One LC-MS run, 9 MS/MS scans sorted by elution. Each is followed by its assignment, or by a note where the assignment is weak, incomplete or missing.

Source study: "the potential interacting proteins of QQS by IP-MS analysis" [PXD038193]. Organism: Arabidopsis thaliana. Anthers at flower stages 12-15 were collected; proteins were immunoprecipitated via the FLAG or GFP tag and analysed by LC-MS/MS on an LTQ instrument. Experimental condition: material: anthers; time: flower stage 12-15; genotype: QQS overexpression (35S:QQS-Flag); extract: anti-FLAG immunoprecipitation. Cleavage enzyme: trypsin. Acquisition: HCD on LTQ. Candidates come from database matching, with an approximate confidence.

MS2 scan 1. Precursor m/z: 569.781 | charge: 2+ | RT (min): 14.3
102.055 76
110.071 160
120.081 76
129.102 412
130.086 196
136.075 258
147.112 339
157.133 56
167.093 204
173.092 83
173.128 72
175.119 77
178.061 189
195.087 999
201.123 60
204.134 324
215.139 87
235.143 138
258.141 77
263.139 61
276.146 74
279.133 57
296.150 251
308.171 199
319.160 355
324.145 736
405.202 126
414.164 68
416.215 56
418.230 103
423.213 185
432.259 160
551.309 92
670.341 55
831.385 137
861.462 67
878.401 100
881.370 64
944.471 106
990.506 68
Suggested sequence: GHISYYVN[+0.9840]GK - secure, 99%
Mods: deamidation on N8; Protein's organism: Arabidopsis thaliana
Fragment assignments:
b2 195.087
y1-H2O 129.102
y3 319.160
y1 147.112
y2 204.134
imm Y 136.075
a2 167.093
b3 308.171
y1-NH3 130.086
imm H 110.071
int YV-CO 235.143
y7 831.385
y8 944.471
y4 418.230
int IS-CO 173.128
int SYY 414.164
int YV 263.139
int IS 201.123

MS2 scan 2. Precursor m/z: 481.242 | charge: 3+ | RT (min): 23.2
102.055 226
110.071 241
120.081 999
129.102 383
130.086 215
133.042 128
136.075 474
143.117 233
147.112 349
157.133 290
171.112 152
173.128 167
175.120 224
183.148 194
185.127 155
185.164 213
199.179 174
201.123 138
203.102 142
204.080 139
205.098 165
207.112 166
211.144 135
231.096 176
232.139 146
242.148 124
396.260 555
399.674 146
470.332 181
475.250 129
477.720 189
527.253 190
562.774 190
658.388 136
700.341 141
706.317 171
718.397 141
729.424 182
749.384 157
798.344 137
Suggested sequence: FGLAVGVH[+57.0215]NEEGR - outside chance, 20% or FGLAVGVHNE[+57.0215]EGR - outside chance, 10% or FGLAVGVHNEE[+57.0215]GR - outside chance, 10%
Fragment assignments, assuming the first:
imm F 120.081
imm H 110.071
imm E 102.055
y1 175.120
y10++ 562.774
y9++ 527.253
y8++ 477.720
b2 205.098
y2 232.139
y6++ 399.674
y6 798.344
int GLA 242.148

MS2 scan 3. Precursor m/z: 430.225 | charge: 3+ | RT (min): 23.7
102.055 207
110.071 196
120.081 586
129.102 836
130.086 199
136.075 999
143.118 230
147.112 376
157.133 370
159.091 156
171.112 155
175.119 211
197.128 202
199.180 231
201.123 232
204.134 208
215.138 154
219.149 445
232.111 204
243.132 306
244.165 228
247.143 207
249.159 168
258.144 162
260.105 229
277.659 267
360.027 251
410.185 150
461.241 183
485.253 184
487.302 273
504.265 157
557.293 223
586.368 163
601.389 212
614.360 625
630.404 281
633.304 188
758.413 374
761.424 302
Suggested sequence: AIKDEVEDLEK - probable, 90%
Mods: none; Specificity: one end was not made by the enzyme
Fragment assignments:
y1-H2O 129.102
y1 147.112
a2 157.133
b5 557.293
imm E 102.055
y1-NH3 130.086
y5 633.304
y2-H2O 258.144
y4 504.265

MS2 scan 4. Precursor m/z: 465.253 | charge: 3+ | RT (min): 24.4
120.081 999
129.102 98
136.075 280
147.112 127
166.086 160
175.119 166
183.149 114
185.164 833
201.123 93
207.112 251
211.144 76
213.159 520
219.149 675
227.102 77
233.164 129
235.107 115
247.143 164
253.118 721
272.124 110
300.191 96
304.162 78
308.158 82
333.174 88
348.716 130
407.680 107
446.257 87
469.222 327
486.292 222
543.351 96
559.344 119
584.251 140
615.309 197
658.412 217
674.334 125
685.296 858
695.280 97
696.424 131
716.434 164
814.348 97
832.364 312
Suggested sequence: VSPEVIAEH[+57.0215]TVR - outside chance, 15% or VSPEVIAE[+57.0215]HTVR - outside chance, 5% or VSPE[+57.0215]VIAEHTVR - outside chance, 5%
Fragment assignments, assuming the first:
y1 175.119

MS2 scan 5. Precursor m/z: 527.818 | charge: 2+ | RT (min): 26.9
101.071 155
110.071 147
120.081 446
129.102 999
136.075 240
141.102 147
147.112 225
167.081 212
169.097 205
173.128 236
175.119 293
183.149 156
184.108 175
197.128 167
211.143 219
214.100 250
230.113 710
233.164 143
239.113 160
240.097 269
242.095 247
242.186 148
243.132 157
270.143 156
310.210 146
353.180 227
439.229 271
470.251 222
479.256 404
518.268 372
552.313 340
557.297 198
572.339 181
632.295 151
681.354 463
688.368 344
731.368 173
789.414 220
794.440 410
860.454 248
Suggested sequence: QQLLTLKPN - uncertain, 50%
Fragment assignments:
y2 230.113
b2-NH3 240.097
b3-NH3 353.180
y5 572.339
b2-H2O 239.113
a1 101.071

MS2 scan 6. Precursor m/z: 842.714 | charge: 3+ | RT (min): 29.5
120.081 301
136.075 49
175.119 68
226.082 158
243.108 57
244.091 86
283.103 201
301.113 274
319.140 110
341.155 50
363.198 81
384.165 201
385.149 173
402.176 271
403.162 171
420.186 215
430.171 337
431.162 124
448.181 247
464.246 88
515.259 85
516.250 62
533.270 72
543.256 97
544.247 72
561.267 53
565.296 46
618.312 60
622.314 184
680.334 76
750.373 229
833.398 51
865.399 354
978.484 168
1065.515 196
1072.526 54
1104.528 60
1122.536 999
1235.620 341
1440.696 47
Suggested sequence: VHLSGGEPAFDNYDTSGPQNVNAH - uncertain, 50%
Fragment assignments:
imm F 120.081
b7 680.334
y3 341.155
imm Y 136.075

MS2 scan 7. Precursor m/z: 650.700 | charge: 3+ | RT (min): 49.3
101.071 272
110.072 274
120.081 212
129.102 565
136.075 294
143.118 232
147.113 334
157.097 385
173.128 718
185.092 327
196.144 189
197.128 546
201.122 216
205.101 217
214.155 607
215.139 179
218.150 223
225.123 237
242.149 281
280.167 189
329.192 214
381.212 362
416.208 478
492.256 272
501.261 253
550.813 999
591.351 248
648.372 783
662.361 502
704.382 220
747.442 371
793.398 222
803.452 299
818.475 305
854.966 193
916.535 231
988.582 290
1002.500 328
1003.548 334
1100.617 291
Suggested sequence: QLGDLAGHGIGLAVGPIYAK - probable, 90%
Mods: none; Specificity: one end was not made by the enzyme
Fragment assignments:
y6 648.372
a2 214.155
y1-H2O 129.102
b9-H2O++ 416.208
int VG 157.097
y7 747.442
y3 381.212
y1 147.113
b11-NH3 1002.500
y8 818.475
imm Y 136.075
y10 988.582
b2 242.149
imm H 110.072
a1 101.071
b11-H2O++ 501.261
y5 591.351
b2-NH3 225.123
y2 218.150
y2-NH3 201.122
y18++ 854.966

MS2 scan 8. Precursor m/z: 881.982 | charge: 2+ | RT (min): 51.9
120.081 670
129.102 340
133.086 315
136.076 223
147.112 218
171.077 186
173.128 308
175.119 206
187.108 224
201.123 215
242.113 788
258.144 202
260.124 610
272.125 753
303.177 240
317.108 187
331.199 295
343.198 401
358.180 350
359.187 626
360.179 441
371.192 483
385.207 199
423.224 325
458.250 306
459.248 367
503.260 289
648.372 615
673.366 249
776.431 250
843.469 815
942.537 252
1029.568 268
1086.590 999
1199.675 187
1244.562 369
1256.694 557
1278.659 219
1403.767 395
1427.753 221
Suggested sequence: STAVFGLGSVGLAVAEGAR selected as M+1 - secure, 99%
Mods: none
Fragment assignments:
y12 1086.590
y9 843.469
b3-H2O 242.113
imm F 120.081
b3 260.124
y14 1256.694
int AVAE 371.192
y15 1403.767
y5 503.260
y11 1029.568
y10 942.537
y7 673.366
y3 303.177
int SV 187.108
y1 175.119
int LGS 258.144
y13 1199.675
b2-H2O 171.077

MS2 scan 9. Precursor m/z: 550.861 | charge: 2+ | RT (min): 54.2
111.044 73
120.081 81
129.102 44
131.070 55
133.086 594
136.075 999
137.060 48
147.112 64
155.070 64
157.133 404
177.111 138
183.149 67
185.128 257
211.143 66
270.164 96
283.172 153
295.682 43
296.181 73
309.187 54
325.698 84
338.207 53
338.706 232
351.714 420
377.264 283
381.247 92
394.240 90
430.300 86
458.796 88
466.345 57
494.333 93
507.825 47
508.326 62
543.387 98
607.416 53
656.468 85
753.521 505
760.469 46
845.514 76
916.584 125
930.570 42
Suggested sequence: ALYPLLGLLK - secure, 99%
Mods: none; Protein's organism: Arabidopsis thaliana; Specificity: one end was not made by the enzyme
Fragment assignments:
imm Y 136.075
y7 753.521
a2 157.133
y7++ 377.264
b2 185.128
y8 916.584
y5 543.387
int PLLGL 494.333
int PLLG 381.247
y8++ 458.796
y4 430.300
y6 656.468
int PL-CO 183.149
int PL 211.143
y1 147.112
int PLLGLL 607.416
y1-H2O 129.102